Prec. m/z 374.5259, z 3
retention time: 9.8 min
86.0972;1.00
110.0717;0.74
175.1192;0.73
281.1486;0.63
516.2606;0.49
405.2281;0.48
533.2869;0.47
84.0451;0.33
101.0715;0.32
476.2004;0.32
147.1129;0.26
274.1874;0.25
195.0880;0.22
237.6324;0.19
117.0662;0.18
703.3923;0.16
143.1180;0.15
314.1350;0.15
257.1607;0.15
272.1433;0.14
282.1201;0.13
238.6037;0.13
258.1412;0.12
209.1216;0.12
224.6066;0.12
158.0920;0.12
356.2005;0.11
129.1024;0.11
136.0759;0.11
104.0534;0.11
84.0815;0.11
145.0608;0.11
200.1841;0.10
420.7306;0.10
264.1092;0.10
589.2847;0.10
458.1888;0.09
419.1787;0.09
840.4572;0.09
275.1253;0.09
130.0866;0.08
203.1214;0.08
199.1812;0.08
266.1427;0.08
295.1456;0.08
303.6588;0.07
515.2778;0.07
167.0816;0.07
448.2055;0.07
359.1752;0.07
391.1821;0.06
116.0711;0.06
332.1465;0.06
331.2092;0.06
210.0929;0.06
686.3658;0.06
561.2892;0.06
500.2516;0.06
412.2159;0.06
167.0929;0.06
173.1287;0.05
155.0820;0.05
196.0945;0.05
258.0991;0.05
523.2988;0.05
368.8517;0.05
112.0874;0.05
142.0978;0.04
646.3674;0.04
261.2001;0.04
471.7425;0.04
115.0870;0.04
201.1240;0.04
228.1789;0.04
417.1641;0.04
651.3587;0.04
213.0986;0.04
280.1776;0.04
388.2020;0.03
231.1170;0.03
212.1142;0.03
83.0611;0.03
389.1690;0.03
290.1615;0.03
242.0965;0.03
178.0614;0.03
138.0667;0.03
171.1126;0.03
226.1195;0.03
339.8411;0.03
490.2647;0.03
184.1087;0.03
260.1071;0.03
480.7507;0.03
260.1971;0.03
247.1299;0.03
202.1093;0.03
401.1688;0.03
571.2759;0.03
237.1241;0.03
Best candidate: SGHHGIQMVR (very strong, 99%)
Theoretical neutral mass: 1120.5560 Da
Error: -0.1 ppm
Matched intensity: 68%
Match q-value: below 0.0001
Precursor neutral mass: 1120.556 Da
Order not shown by the fragments: S1-G2
Marked peaks: imm. Q-NH3 84.0451; imm. L/I 86.0972; imm. Q 101.0715; imm. M 104.0534; imm. H 110.0717; imm. R-NH3 112.0874; a(2) 117.0662; int GI-CO 143.1180; b(2) 145.0608; y(1)-NH3 158.0920; int GH-CO 167.0929; int GI 171.1126; y(1) 175.1192; int GH 195.0880; int MV-CO 203.1214; b(4)^2+ 210.0929; int MV 231.1170; b(5)^2+ 238.6037; int HH-CO 247.1299; y(2)-NH3 257.1607; int QM 260.1071; b(3)-H2O 264.1092; y(2) 274.1874; int HH 275.1253; b(3) 282.1201; b(6)^2+ 295.1456; int GHH 332.1465; b(7)^2+ 359.1752; parent-NH3^3+ 368.8517; y(3)-NH3 388.2020; int GHHG 389.1690; a(4) 391.1821; b(4)-H2O 401.1688; y(3) 405.2281; y(7)-NH3^2+ 412.2159; b(4) 419.1787; y(7)^2+ 420.7306; a(5) 448.2055; b(5)-H2O 458.1888; b(5) 476.2004; y(8)-NH3^2+ 480.7507; y(4)-H2O 515.2778; y(4)-NH3 516.2606; y(4) 533.2869; parent^2+ 561.2892; b(6)-H2O 571.2759; b(6) 589.2847; y(5) 646.3674; y(6)-NH3 686.3658; y(6) 703.3923; y(7) 840.4572

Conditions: The protease used was trypsin. Fragmentation | HCD.